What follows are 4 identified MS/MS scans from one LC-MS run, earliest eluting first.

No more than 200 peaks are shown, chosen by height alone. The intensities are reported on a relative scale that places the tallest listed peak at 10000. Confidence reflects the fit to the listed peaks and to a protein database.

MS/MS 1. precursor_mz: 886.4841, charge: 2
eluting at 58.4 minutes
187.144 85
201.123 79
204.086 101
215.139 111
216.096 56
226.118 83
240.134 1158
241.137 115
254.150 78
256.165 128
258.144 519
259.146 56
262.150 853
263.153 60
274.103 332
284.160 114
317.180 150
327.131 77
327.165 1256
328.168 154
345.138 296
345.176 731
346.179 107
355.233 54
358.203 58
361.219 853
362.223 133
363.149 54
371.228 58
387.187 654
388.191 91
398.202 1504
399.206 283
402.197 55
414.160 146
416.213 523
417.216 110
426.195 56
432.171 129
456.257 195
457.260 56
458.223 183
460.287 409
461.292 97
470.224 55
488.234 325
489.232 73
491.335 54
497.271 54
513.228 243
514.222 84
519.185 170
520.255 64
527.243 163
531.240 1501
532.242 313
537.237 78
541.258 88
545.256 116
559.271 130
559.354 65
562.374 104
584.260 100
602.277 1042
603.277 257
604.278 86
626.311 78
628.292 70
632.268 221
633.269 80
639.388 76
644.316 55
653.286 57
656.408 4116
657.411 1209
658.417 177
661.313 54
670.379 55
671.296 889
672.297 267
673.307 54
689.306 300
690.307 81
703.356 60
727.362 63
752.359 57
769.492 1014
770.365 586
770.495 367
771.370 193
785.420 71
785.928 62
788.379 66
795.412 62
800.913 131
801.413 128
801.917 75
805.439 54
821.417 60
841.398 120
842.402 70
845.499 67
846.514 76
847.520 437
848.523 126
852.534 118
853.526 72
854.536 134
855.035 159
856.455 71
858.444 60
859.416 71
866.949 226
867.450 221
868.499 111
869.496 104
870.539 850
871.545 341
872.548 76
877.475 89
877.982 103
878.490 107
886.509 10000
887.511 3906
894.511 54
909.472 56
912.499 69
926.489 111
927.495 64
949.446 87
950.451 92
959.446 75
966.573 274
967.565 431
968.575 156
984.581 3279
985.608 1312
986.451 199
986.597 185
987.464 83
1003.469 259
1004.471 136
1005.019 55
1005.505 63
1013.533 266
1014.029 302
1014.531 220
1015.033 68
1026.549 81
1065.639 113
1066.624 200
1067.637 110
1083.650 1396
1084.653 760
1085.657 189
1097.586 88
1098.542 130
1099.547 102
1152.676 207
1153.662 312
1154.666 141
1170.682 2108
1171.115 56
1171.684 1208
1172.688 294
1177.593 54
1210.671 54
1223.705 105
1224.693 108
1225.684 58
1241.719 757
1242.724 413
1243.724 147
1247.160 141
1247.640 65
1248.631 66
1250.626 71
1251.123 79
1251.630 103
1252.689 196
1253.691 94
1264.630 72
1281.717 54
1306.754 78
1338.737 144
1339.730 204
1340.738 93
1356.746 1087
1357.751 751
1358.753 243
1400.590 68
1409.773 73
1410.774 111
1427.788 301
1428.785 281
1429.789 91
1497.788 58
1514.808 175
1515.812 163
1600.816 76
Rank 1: [Carbamyl]-TLSADASVNTLPVVVSR [very strong, 99%]
Mods: carbamylation on the N-terminus; Elemental formula: C75H130N22O27; Theoretical neutral mass: 1770.9476 Da; Bonds covered: 14 of 16; Observed mass: 1770.954 Da
Fragment ions: 187.144 is internal TL-CO, 201.123 is internal LS, 215.139 is internal TL, 216.096 is internal NT, 240.134 is b2-H2O, 241.137 is b2-H2O M+1, 258.144 is b2, 259.146 is b2 M+1, 262.150 is y2, 263.153 is y2 M+1, 274.103 is internal SAD, 317.180 is a3, 327.165 is b3-H2O, 328.168 is b3-H2O M+1, 345.138 is internal SADA, 345.176 is b3, 346.179 is b3 M+1, 361.219 is y3, 362.223 is y3 M+1, 387.187 is internal LSAD, 388.191 is internal LSAD M+1, 398.202 is b4-H2O, 399.206 is b4-H2O M+1, 402.197 is internal SVNT, 416.213 is b4, 417.216 is b4 M+1, 460.287 is y4, 461.292 is y4 M+1, 513.228 is b5-H2O, 531.240 is b5, 532.242 is b5 M+1, 559.354 is y5, 602.277 is b6, 603.277 is b6 M+1, 604.278 is b6 M+2, 656.408 is y6, 657.411 is y6 M+1, 658.417 is y6 M+2, 661.313 is a7, 671.296 is b7-H2O, 672.297 is b7-H2O M+1, 689.306 is b7, 690.307 is b7 M+1, 769.492 is y7, 770.365 is b8-H2O, 770.495 is y7 M+1, 771.370 is b8-H2O M+1, 788.379 is b8, 852.534 is y8-H2O, 870.539 is y8, 871.545 is y8 M+1, 872.548 is y8 M+2, 877.475 is p-H2O^2, 877.982 is p-H2O^2 M+1, 878.490 is p-H2O^2 M+2, 966.573 is y9-H2O, 984.581 is y9, 1003.469 is b10, 1004.471 is b10 M+1, 1065.639 is y10-H2O, 1066.624 is y10-NH3, 1083.650 is y10, 1084.653 is y10 M+1, 1085.657 is y10 M+2, 1098.542 is b11-H2O, 1099.547 is b11-H2O M+1, 1152.676 is y11-H2O, 1153.662 is y11-NH3, 1154.666 is y11-NH3 M+1, 1170.682 is y11, 1171.684 is y11 M+1, 1172.688 is y11 M+2, 1223.705 is y12-H2O, 1224.693 is y12-NH3, 1241.719 is y12, 1242.724 is y12 M+1, 1243.724 is y12 M+2, 1338.737 is y13-H2O, 1339.730 is y13-NH3, 1340.738 is y13-NH3 M+1, 1356.746 is y13, 1357.751 is y13 M+1, 1358.753 is y13 M+2, 1409.773 is y14-H2O, 1410.774 is y14-H2O M+1, 1427.788 is y14, 1428.785 is y14 M+1, 1429.789 is y14 M+2, 1497.788 is y15-NH3, 1514.808 is y15, 1515.812 is y15 M+1

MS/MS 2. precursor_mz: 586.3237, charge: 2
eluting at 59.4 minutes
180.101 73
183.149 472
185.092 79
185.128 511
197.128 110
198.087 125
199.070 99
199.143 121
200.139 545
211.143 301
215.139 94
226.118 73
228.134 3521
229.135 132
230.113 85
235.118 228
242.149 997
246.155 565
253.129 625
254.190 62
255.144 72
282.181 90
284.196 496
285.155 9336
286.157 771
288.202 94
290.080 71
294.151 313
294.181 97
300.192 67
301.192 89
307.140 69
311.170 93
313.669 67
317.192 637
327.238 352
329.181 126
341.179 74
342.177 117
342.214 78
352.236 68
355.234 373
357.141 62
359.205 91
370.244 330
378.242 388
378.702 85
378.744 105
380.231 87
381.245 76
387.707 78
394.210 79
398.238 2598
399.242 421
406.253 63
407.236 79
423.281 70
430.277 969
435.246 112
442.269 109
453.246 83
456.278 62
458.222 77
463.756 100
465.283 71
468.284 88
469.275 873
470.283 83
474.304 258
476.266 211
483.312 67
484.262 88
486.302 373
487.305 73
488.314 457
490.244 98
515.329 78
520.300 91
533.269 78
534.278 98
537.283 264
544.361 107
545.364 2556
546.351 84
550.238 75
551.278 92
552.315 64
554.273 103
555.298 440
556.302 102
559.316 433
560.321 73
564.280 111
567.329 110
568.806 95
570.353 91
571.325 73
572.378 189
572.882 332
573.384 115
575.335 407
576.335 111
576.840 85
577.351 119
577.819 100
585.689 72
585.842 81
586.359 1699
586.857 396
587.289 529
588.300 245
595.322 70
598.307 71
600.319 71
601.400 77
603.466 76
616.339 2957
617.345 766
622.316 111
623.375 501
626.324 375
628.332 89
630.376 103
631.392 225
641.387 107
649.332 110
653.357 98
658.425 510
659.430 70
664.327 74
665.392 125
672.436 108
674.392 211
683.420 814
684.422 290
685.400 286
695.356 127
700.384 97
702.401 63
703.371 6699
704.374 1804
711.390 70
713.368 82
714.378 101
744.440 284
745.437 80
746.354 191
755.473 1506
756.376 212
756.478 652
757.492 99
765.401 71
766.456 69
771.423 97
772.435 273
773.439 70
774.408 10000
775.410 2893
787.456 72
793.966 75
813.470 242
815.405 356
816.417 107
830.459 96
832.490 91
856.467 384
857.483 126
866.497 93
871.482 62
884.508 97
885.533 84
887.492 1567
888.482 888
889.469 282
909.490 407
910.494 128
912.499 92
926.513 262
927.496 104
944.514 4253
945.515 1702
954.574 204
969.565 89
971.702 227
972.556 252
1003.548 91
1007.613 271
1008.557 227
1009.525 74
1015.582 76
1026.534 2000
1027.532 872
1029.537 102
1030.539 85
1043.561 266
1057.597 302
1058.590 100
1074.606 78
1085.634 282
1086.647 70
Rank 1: [Carbamyl]-ALGLASGELAAR [very strong, 99%]
Mods: carbamylation on the N-terminus; Elemental formula: C49H86N16O17; Theoretical neutral mass: 1170.6357 Da; Bonds covered: 10 of 11; Observed mass: 1170.633 Da
Fragment ions: 185.128 is internal LA, 200.139 is a2, 228.134 is b2, 229.135 is b2 M+1, 242.149 is internal GLA, 246.155 is y2, 284.196 is internal LGL, 285.155 is b3, 286.157 is b3 M+1, 317.192 is y3, 329.181 is internal GLAS, 355.234 is internal LGLA, 370.244 is a4, 378.702 is y8-H2O^2, 380.231 is b4-H2O, 387.707 is y8^2, 398.238 is b4, 399.242 is b4 M+1, 430.277 is y4, 435.246 is y9-H2O^2, 463.756 is y10-H2O^2, 469.275 is b5, 470.283 is b5 M+1, 520.300 is y11-H2O^2, 559.316 is y5, 560.321 is y5 M+1, 595.322 is b7-H2O, 616.339 is y6, 617.345 is y6 M+1, 703.371 is y7, 704.374 is y7 M+1, 774.408 is y8, 775.410 is y8 M+1, 887.492 is y9, 944.514 is y10, 945.515 is y10 M+1, 1057.597 is y11

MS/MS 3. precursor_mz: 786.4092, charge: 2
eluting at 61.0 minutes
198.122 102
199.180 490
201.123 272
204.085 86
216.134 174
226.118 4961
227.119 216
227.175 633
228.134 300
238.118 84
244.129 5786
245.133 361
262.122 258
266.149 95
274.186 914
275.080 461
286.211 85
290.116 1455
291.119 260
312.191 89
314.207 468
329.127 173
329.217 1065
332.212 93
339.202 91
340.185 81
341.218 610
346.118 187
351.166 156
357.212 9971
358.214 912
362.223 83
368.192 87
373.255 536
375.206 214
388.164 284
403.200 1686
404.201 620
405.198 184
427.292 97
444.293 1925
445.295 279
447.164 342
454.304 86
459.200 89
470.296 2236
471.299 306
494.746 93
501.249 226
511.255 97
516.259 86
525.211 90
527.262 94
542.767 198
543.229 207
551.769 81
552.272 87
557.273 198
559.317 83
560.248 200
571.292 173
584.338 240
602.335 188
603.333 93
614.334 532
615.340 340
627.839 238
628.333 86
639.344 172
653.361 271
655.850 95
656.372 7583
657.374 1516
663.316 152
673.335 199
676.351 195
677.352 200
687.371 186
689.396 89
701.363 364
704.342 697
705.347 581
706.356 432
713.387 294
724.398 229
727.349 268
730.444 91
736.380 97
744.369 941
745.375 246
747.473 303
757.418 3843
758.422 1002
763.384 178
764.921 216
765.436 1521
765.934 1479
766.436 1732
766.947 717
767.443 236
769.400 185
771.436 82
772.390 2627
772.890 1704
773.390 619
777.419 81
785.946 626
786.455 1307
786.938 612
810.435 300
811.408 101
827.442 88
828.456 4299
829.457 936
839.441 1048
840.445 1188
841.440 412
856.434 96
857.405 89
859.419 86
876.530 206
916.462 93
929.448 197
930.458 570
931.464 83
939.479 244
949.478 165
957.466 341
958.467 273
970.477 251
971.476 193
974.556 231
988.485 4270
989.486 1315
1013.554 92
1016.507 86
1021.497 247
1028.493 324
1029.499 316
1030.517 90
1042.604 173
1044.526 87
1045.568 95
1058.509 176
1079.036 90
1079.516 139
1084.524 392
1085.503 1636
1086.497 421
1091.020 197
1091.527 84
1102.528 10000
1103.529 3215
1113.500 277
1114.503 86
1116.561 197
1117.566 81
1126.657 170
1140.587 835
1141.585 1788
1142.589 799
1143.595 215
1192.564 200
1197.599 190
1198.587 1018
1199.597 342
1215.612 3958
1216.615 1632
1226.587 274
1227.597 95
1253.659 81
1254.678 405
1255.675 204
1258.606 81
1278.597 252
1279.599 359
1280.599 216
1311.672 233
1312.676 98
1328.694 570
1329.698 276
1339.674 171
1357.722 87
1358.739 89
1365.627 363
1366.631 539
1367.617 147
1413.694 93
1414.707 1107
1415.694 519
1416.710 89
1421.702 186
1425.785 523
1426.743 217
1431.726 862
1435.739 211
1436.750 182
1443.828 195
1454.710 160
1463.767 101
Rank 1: [Carbamyl]-SILLNC[Carbamidomethyl]ATPDAVVR [very strong, 99%]
Mods: carbamylation on the N-terminus and carbamidomethylation on C6; Elemental formula: C66H114N20O22S; Theoretical neutral mass: 1570.8137 Da; Bonds covered: 11 of 13; Observed mass: 1570.804 Da
Fragment ions: 199.180 is internal IL-CO, 216.134 is a2, 226.118 is b2-H2O, 227.119 is b2-H2O M+1, 227.175 is internal IL, 228.134 is internal LN, 244.129 is b2, 245.133 is b2 M+1, 274.186 is y2, 275.080 is internal NC[Carbamidomethyl], 329.217 is a3, 339.202 is b3-H2O, 341.218 is internal LLN, 346.118 is internal NC[Carbamidomethyl]A, 357.212 is b3, 358.214 is b3 M+1, 373.255 is y3, 388.164 is internal LNC[Carbamidomethyl], 444.293 is y4, 445.295 is y4 M+1, 447.164 is internal NC[Carbamidomethyl]AT, 454.304 is internal ILLN, 459.200 is internal LNC[Carbamidomethyl]A, 470.296 is b4, 471.299 is b4 M+1, 494.746 is y9^2, 501.249 is internal LLNC[Carbamidomethyl], 542.767 is y10-H2O^2, 551.769 is y10^2, 552.272 is y10^2 M+1, 559.317 is y5, 584.338 is b5, 639.344 is y6-NH3, 655.850 is y12-H2O^2, 656.372 is y6, 657.374 is y6 M+1, 727.349 is b6-NH3, 744.369 is b6, 745.375 is b6 M+1, 757.418 is y7, 758.422 is y7 M+1, 828.456 is y8, 829.457 is y8 M+1, 970.477 is y9-H2O, 971.476 is y9-H2O M+1, 988.485 is y9, 989.486 is y9 M+1, 1084.524 is y10-H2O, 1085.503 is y10-NH3, 1102.528 is y10, 1103.529 is y10 M+1, 1197.599 is y11-H2O, 1198.587 is y11-NH3, 1199.597 is y11-NH3 M+1, 1215.612 is y11, 1216.615 is y11 M+1, 1311.672 is y12-NH3, 1312.676 is y12-NH3 M+1, 1328.694 is y12, 1329.698 is y12 M+1

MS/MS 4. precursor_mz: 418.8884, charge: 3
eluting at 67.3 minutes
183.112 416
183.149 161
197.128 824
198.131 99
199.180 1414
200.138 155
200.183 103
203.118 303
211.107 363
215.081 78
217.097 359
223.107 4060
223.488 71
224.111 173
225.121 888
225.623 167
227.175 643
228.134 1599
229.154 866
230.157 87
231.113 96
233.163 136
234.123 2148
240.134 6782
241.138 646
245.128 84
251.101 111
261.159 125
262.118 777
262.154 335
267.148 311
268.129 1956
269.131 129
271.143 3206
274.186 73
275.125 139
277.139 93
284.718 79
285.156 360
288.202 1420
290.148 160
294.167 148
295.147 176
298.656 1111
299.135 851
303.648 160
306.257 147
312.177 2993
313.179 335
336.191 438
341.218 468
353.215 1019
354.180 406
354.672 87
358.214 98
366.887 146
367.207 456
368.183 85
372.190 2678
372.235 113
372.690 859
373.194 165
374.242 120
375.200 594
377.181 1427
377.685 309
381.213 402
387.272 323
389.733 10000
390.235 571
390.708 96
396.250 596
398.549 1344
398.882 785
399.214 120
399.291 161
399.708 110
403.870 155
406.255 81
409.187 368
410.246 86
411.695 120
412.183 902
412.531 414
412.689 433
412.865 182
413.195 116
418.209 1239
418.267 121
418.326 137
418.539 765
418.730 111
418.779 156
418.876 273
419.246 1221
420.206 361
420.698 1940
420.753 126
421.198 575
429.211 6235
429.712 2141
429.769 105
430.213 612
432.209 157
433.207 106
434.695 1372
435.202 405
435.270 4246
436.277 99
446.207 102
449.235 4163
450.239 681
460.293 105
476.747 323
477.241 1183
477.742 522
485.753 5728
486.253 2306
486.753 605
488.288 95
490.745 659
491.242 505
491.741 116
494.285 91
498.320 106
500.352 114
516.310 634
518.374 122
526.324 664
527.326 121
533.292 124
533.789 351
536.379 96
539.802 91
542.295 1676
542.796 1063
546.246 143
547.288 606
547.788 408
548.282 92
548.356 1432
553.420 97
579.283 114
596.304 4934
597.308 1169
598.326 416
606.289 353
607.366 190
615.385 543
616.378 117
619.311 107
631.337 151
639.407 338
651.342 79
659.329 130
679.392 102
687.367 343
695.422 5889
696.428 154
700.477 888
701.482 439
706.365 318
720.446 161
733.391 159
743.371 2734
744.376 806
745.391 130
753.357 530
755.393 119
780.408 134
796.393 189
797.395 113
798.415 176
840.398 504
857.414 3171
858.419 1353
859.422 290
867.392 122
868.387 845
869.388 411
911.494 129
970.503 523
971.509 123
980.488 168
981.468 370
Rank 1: [Carbamyl]-QILNFFHHR [very strong, 99%]
Mods: carbamylation on the N-terminus; Elemental formula: C58H83N19O13; Theoretical neutral mass: 1253.6418 Da; Bonds covered: 7 of 8; Observed mass: 1253.643 Da
Fragment ions: 225.121 is y3^2, 225.623 is y3^2 M+1, 267.148 is b2-H2O, 268.129 is b2-NH3, 269.131 is b2-NH3 M+1, 285.156 is b2, 294.167 is y2-H2O, 295.147 is y2-NH3, 298.656 is y4^2, 312.177 is y2, 313.179 is y2 M+1, 341.218 is internal ILN, 372.190 is y5^2, 372.690 is y5^2 M+1, 373.194 is y5^2 M+2, 375.200 is internal LNF, 381.213 is b3-NH3, 409.187 is internal NFF, 420.698 is y6-NH3^2, 421.198 is y6-NH3^2 M+1, 429.211 is y6^2, 429.712 is y6^2 M+1, 430.213 is y6^2 M+2, 432.209 is y3-NH3, 449.235 is y3, 450.239 is y3 M+1, 477.241 is y7-NH3^2, 477.742 is y7-NH3^2 M+1, 485.753 is y7^2, 486.253 is y7^2 M+1, 486.753 is y7^2 M+2, 488.288 is internal ILNF, 542.295 is y8^2, 542.796 is y8^2 M+1, 546.246 is internal NFFH, 579.283 is y4-NH3, 596.304 is y4, 597.308 is y4 M+1, 743.371 is y5, 744.376 is y5 M+1, 857.414 is y6, 858.419 is y6 M+1, 859.422 is y6 M+2, 970.503 is y7, 971.509 is y7 M+1

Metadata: This sample is of Homo sapiens origin. The sample: strain: BT-474; material: cultured breast cancer cells; extract: full proteome, hydrophilic strong anion exchange fractionation; fraction: 4. The digestion used trypsin. The technique used to fragment the peptides was HCD.